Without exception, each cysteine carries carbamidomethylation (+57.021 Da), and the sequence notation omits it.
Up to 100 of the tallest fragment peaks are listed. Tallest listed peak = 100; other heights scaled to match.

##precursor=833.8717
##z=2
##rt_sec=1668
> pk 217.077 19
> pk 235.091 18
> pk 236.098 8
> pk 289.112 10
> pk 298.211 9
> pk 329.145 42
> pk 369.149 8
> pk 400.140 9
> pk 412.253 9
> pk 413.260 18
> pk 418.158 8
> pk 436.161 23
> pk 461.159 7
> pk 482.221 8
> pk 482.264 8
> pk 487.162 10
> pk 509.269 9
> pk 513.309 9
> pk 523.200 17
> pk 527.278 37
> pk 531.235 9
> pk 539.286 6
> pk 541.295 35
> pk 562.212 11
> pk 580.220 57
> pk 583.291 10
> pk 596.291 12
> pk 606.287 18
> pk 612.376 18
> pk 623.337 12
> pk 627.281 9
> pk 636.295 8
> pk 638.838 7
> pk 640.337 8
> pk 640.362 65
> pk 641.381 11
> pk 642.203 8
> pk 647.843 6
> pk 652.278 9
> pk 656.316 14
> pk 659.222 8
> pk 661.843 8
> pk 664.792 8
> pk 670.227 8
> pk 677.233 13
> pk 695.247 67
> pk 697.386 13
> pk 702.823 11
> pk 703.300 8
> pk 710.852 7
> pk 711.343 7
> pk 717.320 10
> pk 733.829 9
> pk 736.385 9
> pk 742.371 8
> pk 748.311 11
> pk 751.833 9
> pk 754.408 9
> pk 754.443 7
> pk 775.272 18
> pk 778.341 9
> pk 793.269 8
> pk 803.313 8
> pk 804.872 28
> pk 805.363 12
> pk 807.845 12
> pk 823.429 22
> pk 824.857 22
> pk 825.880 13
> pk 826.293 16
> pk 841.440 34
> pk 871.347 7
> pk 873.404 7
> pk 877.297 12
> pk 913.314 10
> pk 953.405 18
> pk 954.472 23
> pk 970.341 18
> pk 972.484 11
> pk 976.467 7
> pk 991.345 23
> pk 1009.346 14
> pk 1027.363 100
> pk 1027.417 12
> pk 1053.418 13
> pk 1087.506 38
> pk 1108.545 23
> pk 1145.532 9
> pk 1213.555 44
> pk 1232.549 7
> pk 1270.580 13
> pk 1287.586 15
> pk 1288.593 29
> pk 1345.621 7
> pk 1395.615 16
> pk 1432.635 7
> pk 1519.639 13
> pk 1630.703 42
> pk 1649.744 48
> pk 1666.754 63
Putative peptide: VVVNDLGGSMDGSGGSSE
Conf.: 90%
Mods: none
Elemental formula: C65H107N19O30S
Precursor mass error: +8.2 ppm
Intensity explained: 51%
Cleavages seen: 15 of 17
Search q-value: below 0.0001
Source protein: Short-chain alcohol dehydrogenase (CCNA_02178, A0A0H3C9R0)
Location: 35-52
Peptide ends: one end was not made by the enzyme
Order not shown by the fragments: none
Annotated peaks:
m/z 1027.363: y12
m/z 695.247: y8
m/z 640.362: b6
m/z 580.220: y7
m/z 1213.555: b13-H2O
m/z 329.145: int(VND)
m/z 1087.506: b11
m/z 527.278: b5
m/z 841.440: b9
m/z 1288.593: b14
m/z 436.161: y5
m/z 954.472: b10-H2O
m/z 824.857: precursor-H2O++
m/z 823.429: b9-H2O
m/z 235.091: y2
m/z 970.341: y11
m/z 523.200: y6
m/z 826.293: y9
m/z 1009.346: y12-H2O
m/z 677.233: y8-H2O
m/z 697.386: b7
m/z 1519.639: b17
m/z 1270.580: b14-H2O
m/z 623.337: b6-NH3
m/z 562.212: y7-H2O
m/z 972.484: b10
m/z 289.112: int(SGGS)
m/z 913.314: y10
m/z 509.269: b5-H2O
m/z 754.408: b8
m/z 736.385: b8-H2O
m/z 412.253: b4
m/z 298.211: b3
m/z 418.158: y5-H2O
m/z 1345.621: b15
m/z 1432.635: b16

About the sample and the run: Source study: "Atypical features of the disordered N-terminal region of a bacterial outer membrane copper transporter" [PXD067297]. Organism(s): Caulobacter vibrioides NA1000. Recorded for this sample: strain: NA1000; medium: PYE. enzyme=trypsin. Acquisition instrument: timsTOF Pro.